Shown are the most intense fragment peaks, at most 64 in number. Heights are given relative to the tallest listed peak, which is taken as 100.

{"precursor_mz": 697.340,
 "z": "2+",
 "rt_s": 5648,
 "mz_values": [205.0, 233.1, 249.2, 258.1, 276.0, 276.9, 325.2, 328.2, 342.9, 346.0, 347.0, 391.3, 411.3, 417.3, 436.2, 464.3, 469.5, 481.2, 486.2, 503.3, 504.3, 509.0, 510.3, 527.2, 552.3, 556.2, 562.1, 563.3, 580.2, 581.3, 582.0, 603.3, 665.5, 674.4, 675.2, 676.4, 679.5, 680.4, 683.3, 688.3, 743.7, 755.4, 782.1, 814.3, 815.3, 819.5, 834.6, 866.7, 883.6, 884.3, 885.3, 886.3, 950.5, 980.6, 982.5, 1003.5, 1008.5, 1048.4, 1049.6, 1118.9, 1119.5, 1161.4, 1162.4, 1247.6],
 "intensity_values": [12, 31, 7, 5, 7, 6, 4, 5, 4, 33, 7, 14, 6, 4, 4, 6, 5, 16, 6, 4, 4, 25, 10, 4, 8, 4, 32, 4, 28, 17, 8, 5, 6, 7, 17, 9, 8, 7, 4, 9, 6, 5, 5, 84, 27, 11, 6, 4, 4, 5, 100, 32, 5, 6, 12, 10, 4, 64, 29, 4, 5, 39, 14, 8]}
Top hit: TMLYAIN(-nh3)GGVDEK
Assignment confidence: 70%
Fragment annotation:
- y2, 276.0
- y3, 391.3
- y8, 814.3
- y9, 885.3
- y10, 1048.4
- y11, 1161.4
- b2, 233.1
- b3, 346.0
- b4, 509.0
- b5, 580.2
- b10, 1003.5
- b12, 1247.6
- y2-H2O, 258.1
- y7-H2O, 683.3
- b3-H2O, 328.2
- b5-H2O, 562.1
- b6-H2O, 675.2
- a2, 205.0
- a4, 481.2
- a5, 552.3
- precursor-H2O²⁺, 688.3
- b5-H2O 13C, 563.3
- b6-H2O 13C, 676.4
- y8 13C, 815.3
- y9 13C, 886.3
- y10 13C, 1049.6
- y11 13C, 1162.4

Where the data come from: Taxonomy: Escherichia coli. Sample conditions: material: cells. The enzyme used for digestion was trypsin. MS instrument: LTQ Orbitrap Elite | fragmentation: CID. MS2 resolution: low (0.5 m/z tolerance).